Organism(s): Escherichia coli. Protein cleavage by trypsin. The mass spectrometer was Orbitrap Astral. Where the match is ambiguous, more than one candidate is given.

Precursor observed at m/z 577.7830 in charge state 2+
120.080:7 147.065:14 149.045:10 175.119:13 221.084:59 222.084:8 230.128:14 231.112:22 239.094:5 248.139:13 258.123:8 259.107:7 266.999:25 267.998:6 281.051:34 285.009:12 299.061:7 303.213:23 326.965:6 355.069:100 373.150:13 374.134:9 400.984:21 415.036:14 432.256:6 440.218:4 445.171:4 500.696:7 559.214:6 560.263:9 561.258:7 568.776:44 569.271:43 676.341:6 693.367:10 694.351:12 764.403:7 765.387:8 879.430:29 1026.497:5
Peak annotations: 175.119 [y1 +R]; 303.213 [y2 +K]; 432.256 [y3 +E]; 693.367 [y5 +NF]; 764.403 [y6 +A]; 879.430 [y7 +N(deam)]; 440.218 [y7²⁺]; 1026.497 [y8 +F]; 676.341 [y5-NH3]; 258.123 [b2-H2O]; 259.107 [b2-NH3]; 373.150 [b3-H2O]; 374.134 [b3-NH3]; 445.171 [b4-NH3]; 559.214 [b5-NH3]; 248.139 [a2]; 568.776 [precursor-H2O²⁺]; 569.271 [precursor-NH3²⁺]; 120.080 [imm. F]
Possible peptides: {"QFN(deam)ANFEKR": "98%"}
Precursor error: -0.2 ppm
Matched intensity: 39%
Backbone bonds with an ion: 7 of 8
Protein match: Periplasmic chaperone Spy (spy, Q8XDZ4)
Residues: 137-145
Neutral mass: 1153.551 Da
Order taken from the database: N5-F6